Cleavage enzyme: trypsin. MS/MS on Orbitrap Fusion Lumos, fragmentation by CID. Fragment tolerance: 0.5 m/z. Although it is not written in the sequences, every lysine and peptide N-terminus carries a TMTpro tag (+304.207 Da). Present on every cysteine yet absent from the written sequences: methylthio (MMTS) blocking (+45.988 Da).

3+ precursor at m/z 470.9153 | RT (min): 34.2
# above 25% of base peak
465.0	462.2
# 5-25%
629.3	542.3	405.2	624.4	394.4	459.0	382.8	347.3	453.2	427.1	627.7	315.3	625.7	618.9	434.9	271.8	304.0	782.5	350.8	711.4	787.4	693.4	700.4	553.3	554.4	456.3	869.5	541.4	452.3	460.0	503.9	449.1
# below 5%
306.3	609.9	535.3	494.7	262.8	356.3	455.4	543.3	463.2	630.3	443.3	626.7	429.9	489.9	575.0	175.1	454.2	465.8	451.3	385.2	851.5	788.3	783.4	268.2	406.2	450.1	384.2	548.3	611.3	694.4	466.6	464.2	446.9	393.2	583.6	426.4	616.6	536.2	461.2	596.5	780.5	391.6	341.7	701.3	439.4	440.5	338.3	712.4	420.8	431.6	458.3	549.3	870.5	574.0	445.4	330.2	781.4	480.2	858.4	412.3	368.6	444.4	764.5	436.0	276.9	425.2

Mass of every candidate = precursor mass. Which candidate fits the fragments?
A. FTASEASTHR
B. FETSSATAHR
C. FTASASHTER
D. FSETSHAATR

The answer is C. Matched b and y ions per candidate: 13 for A, 5 for B, 23 for C and 5 for D.

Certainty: firm, 99%
Annotated peaks:
175.1,y1
271.8,y4 2+
315.3,y5 2+
382.8,b5-H2O 2+
394.4,y7 2+
405.2,y3
406.2,y3 M+1
452.3,b1
465.0,parent-H2O 3+
535.3,b2-H2O
536.2,b2-H2O M+1
542.3,y4
543.3,y4 M+1
553.3,b2
618.9,b9 2+
624.4,b3
629.3,y5
630.3,y5 M+1
693.4,b4-H2O
694.4,b4-H2O M+1
700.4,y6
701.3,y6 M+1
711.4,b4
712.4,b4 M+1
782.5,b5
783.4,b5 M+1
787.4,y7
788.3,y7 M+1
858.4,y8
869.5,b6
870.5,b6 M+1